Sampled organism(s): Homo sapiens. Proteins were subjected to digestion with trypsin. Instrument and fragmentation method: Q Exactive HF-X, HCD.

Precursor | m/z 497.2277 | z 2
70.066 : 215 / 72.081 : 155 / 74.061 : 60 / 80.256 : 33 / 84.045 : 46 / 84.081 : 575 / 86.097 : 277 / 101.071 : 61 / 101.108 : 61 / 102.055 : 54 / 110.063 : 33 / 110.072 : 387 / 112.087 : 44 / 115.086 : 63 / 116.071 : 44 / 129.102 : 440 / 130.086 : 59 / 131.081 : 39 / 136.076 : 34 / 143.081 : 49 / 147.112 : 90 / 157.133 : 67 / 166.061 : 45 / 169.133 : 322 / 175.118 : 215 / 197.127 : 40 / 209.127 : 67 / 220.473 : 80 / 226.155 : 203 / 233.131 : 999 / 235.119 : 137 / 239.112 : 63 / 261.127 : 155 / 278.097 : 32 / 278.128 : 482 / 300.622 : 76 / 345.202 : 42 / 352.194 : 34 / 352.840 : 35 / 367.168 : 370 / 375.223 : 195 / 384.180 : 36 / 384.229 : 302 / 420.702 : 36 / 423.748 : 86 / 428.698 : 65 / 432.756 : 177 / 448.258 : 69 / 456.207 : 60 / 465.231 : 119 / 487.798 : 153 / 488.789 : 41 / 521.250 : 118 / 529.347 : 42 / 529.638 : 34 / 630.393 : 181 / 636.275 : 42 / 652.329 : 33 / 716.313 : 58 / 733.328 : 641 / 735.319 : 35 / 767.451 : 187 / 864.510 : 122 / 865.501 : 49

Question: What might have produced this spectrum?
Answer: M[Oxidation]LPDKDCR
How sure: 0.99
Could also be: none close

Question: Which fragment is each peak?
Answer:
  175.118 y1
  278.128 y2
  521.250 y4
  636.275 y5
  733.328 y6
  367.168 y6²⁺
  261.127 b2
  197.127 b2-CH4SO
  652.329 b6-CH4SO
  233.131 a2
  465.231 prec-CH4SO²⁺
  456.207 int. PDKD
  70.066 imm. P
  84.081 imm. K-NH3
  86.097 imm. L/I
  101.108 imm. K
  112.087 imm. R-NH3

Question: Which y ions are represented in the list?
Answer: y1, y2, y4, y5 and y6.

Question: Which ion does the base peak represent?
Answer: Identity of m/z 233.131: a2 - the first 2 residues (ML), charge 1+, minus CO.

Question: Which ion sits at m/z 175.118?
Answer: The signal at m/z 175.118 corresponds to y1, namely the last residue (R), charge 1+.